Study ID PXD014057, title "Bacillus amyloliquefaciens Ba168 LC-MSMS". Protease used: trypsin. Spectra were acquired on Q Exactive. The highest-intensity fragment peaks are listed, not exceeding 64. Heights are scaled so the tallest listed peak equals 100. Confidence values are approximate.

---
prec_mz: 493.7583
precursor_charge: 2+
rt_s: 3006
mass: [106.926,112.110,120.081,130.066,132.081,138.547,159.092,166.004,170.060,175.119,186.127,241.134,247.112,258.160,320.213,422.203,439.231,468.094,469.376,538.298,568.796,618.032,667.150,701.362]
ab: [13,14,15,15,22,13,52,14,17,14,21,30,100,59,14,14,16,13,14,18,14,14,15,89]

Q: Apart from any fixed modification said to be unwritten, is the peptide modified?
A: None.

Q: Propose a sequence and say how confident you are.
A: WVYVYTR
Estimated confidence: 98%
Runners-up: none

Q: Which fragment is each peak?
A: y5 = 701.36 | a2 = 258.16 | Imm-W = 159.09 | y4 = 538.30 | y3 = 439.23 | y3-NH3 = 422.20 | y1 = 175.12

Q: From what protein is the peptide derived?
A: Uncharacterized protein (Q70K07), residues 72 to 78 (shared; other genes: 1).

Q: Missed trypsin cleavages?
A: There are none.

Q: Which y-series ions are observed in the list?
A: y1, y3, y4 and y5.